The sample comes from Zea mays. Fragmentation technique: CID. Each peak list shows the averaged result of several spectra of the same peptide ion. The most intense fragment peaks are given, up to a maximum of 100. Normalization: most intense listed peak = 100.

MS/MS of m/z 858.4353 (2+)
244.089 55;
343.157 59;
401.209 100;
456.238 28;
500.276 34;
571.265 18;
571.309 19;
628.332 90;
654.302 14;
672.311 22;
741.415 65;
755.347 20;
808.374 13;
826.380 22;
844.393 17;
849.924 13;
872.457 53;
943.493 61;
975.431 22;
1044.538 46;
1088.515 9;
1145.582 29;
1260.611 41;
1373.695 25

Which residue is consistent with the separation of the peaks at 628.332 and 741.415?
The distance between the peaks is 113.083, which fits the residue mass of leucine or isoleucine (L/I), 113.084.

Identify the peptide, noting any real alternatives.
DQVLDTTAMLGAVPER (confidence 0.99)

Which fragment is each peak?
244.089 is b(2); 343.157 is b(3); 401.209 is y(3); 456.238 is b(4); 500.276 is y(4); 571.265 is b(5); 571.309 is y(5); 628.332 is y(6); 654.302 is b(6)-H2O; 672.311 is b(6); 741.415 is y(7); 755.347 is b(7)-H2O; 826.380 is b(8)-H2O; 844.393 is b(8); 872.457 is y(8); 943.493 is y(9); 975.431 is b(9); 1044.538 is y(10); 1088.515 is b(10); 1145.582 is y(11); 1260.611 is y(12); 1373.695 is y(13)